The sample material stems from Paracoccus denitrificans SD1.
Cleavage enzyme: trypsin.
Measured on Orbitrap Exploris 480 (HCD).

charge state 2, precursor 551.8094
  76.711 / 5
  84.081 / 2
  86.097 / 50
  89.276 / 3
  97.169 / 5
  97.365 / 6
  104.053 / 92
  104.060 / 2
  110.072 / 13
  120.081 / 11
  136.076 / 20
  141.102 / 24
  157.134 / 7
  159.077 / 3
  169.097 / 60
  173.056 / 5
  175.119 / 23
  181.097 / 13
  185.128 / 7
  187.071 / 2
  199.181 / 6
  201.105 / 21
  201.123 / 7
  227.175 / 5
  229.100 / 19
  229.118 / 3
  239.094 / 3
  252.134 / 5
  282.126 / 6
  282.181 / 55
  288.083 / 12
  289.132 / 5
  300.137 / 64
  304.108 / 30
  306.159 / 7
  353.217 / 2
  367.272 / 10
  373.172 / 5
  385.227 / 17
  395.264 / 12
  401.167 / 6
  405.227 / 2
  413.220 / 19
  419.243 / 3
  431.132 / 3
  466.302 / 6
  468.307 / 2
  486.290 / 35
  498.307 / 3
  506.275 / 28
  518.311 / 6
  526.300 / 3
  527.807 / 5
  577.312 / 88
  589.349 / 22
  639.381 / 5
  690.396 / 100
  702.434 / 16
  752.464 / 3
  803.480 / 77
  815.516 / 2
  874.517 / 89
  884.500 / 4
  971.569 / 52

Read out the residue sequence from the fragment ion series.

The precursor's neutral mass is 1101.604 Da, given m/z 551.8094 and charge 2+.

y series, C-terminal residue first, counted from water plus a proton (19.018):
y1 175.119: +156.101 = R
y2 306.159: +131.040 = M
y3 419.243: +113.084 = L/I
y4 506.275: +87.032 = S
y5 577.312: +71.037 = A
y6 690.396: +113.084 = L/I
y7 803.480: +113.084 = L/I
y8 874.517: +71.037 = A
y9 971.569: +97.052 = P
Interval from the last y ion to the full peptide (MH+): 131.04 = M

The b ions, taken from the N-terminus, build up from a proton (1.007):
b2 229.100: +228.093 = a gap consistent with D + L/I, or E + V, or M + P, or N + N
b3 300.137: +71.037 = A
b4 413.220: +113.083 = L/I
b5 526.300: +113.080 = L/I

Spectrum assigned to MPALIASLMR (calc. 1101.604 Da). Caveat: nothing in these steps tells L from I.

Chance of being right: 99%
Fragment annotation: L/I immonium 86.097 | M immonium 104.053 | int. PA-28 141.102 | int. AL-28 157.134 | int. AS 159.077 | int. PA 169.097 | y1 175.119 | int. AL 185.128 | int. LI-28 199.181 | a2 201.105 | int. SL 201.123 | int. LI 227.175 | b2 229.100 | b3-18 282.126 | int. PAL 282.181 | y2-17 289.132 | b3 300.137 | y2 306.159 | a4 385.227 | int. PALI 395.264 | b4 413.220 | y3 419.243 | int. PALIA 466.302 | y9^2 486.290 | a5 498.307 | y4 506.275 | b5 526.300 | y5 577.312 | y6 690.396 | y7 803.480 | y8 874.517 | y9 971.569